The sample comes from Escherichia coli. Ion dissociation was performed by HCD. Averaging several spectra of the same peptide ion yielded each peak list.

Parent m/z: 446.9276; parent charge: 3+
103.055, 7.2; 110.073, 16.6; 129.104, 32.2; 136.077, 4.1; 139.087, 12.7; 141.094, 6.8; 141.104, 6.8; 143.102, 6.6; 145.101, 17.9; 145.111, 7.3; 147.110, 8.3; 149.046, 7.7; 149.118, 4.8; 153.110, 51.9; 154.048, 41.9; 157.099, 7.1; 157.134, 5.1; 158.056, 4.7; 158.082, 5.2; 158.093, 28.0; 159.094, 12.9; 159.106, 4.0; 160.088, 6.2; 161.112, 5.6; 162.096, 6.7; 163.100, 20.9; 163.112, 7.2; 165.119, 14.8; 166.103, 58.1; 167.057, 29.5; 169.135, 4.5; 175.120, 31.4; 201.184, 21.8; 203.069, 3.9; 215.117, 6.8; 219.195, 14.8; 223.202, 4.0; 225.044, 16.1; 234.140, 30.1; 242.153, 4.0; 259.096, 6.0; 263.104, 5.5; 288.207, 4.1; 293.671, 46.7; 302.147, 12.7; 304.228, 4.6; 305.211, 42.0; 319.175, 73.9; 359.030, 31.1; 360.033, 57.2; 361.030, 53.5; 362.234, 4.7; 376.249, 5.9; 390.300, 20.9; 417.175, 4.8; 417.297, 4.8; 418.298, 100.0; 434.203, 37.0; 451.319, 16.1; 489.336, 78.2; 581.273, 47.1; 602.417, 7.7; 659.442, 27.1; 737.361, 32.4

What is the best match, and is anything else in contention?
[+304.2054]-IALGVFDSGR
ID confidence: 99%

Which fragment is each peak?
158.093 y1-NH3
160.088 y3++
175.120 y1
215.117 y2-NH3
242.153 internal ALG
302.147 y3-NH3
305.211 cleaved tag
319.175 y3
390.300 a1
417.175 y4-NH3
418.298 b1
434.203 y4
489.336 b2
581.273 y5
602.417 b3
659.442 b4
737.361 y7

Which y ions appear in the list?
y1, y3, y4, y5 and y7.

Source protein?
N-acetyl-D-glucosamine kinase (nagK, P75959), residues 12 to 21.

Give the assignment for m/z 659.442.
m/z 659.442 is assigned as b4, that is, the first 4 residues (IALG), charge 1+.